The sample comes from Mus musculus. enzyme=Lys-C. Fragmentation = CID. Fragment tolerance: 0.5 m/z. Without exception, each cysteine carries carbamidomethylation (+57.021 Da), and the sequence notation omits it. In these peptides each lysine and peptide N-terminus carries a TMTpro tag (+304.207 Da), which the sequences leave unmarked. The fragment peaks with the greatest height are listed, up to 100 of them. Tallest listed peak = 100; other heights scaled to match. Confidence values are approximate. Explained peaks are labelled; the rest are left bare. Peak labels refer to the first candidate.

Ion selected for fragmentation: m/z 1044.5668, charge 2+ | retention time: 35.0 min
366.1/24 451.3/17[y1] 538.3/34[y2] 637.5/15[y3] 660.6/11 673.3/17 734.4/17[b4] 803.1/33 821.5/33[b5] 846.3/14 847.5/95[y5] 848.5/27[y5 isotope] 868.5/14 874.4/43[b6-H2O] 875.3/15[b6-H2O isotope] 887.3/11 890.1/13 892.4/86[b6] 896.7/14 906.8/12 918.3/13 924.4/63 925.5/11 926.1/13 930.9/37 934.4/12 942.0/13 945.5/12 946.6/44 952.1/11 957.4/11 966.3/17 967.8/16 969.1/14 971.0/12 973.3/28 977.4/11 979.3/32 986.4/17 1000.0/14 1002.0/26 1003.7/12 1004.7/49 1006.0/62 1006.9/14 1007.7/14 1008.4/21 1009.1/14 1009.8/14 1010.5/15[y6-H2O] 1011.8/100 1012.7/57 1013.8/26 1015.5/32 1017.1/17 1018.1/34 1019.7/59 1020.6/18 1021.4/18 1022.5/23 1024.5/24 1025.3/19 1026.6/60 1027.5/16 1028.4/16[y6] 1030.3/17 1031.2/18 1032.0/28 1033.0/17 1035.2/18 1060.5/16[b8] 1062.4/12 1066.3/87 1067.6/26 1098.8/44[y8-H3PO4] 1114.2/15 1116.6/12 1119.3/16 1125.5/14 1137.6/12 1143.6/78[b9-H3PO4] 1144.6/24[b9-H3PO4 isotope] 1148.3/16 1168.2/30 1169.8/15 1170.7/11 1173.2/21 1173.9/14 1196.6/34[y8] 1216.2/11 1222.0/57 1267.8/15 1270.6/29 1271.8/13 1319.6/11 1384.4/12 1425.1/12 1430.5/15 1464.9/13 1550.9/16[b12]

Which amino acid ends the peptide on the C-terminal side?
K, that is, lysine.

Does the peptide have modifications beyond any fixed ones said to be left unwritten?
Yes. Present: phosphorylation on T9.

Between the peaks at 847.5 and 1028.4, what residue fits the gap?
Delta = 180.9; match: threonine (T) with phosphorylation (residue mass 181.0).

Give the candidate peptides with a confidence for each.
EQTASAPAT[+79.9663]PLVSK
How sure: high